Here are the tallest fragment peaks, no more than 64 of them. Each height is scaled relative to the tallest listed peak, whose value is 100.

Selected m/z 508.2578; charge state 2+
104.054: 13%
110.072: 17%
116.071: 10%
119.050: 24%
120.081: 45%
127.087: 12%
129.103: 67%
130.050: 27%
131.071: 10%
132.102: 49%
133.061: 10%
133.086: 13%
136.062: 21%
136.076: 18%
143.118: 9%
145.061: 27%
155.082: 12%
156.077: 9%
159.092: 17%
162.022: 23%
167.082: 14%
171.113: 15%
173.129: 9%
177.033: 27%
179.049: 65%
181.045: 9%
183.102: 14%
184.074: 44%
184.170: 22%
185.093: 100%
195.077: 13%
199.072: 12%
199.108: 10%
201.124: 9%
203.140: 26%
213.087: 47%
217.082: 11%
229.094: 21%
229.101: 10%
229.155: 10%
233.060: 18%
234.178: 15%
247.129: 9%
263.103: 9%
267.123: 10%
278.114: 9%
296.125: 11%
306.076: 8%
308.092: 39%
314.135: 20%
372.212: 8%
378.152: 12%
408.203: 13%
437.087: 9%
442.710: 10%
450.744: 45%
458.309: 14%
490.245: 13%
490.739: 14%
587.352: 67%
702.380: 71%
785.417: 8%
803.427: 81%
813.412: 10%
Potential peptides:
  DPTDERVAL	99%
Monoisotopic mass: 1014.4982 Da | Error: +2.8 ppm | Matched intensity: 39% | Backbone bonds with an ion: 7 of 8 | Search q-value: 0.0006 | Species: Mus musculus | Order not shown by the fragments: R6-V7
What each peak is: [(132.10, "y(1)"), (185.09, "a(2)"), (195.08, "b(2)-H2O"), (203.14, "y(2)"), (213.09, "b(2)"), (296.13, "b(3)-H2O"), (314.14, "b(3)"), (442.71, "b(8)++"), (450.74, "y(8)++"), (458.31, "y(4)"), (587.35, "y(5)"), (702.38, "y(6)"), (785.42, "y(7)-H2O"), (803.43, "y(7)")]

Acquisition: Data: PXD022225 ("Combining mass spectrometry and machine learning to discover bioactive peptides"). Sample origin: Mus musculus. Enzyme field: none; sample not digested. Fragmentation: HCD.